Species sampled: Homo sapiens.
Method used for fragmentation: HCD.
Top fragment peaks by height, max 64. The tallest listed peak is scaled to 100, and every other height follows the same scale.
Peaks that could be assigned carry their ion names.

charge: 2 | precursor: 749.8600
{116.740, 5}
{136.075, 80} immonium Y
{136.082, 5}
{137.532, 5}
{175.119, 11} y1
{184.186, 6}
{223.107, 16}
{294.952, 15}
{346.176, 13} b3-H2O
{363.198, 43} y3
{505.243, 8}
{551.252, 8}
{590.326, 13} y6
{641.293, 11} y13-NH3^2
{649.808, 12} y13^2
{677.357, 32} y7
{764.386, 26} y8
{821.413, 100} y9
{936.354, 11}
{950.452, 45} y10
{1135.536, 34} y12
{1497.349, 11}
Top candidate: ISYGQEGSSGAVSTR
Match confidence: high, 99%
Also possible: nothing close
Chemical formula: C61H99N19O25
Share of listed intensity explained: 82%
Bond coverage: 9 of 14